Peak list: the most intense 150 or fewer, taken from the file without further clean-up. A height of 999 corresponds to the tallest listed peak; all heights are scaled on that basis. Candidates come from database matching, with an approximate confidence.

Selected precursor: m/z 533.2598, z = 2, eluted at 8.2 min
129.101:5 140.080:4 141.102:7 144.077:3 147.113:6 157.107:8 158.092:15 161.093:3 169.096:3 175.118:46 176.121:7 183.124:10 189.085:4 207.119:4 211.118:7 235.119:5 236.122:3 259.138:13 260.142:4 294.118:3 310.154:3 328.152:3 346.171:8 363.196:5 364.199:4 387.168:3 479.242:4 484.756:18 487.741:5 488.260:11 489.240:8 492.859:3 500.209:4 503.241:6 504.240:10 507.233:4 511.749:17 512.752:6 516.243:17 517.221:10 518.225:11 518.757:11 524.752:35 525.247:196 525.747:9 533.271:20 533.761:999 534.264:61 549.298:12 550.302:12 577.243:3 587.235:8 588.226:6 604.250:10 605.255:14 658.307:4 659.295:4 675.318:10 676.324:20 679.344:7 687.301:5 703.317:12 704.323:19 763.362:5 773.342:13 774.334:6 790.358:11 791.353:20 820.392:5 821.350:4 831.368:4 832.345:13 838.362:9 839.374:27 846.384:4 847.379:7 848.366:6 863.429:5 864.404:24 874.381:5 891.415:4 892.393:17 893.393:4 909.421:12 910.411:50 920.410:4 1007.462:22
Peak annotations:
m/z 157.107: y1-H2O
m/z 158.092: y1-NH3
m/z 175.118: y1
m/z 176.121: y1 iso1
m/z 211.118: b2-NH3
m/z 259.138: y2-NH3
m/z 260.142: y2-NH3 iso1
m/z 294.118: b5-NH3(2+)
m/z 346.171: y3-NH3
m/z 363.196: y3
m/z 387.168: b7-NH3(2+)
m/z 517.221: b4
m/z 524.752: precursor-NH3(2+)
m/z 549.298: y5
m/z 587.235: b5-NH3
m/z 604.250: b5
m/z 703.317: b6
m/z 790.358: b7
m/z 821.350: y7-NH3
m/z 838.362: y7
m/z 874.381: b8-NH3
m/z 891.415: b8
m/z 892.393: y8-NH3
m/z 893.393: y8-NH3 iso1
m/z 909.421: y8
Assignment: RAC(+57.02)ESVSTR (0.99)
Formula: C40H72N16O16S
Error: +1.6 ppm
Intensity explained: 13%
Species: Mus musculus
Residues whose order the peaks leave open: C3-E4

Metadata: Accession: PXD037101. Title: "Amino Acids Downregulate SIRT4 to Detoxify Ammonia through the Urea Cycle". Sampled organism(s): Mus musculus. Experimental condition: material: liver; extract: carbamyl-lysine peptide immunoenrichment. The digest was prepared with trypsin. Spectra were recorded on Orbitrap Fusion Lumos using HCD fragmentation.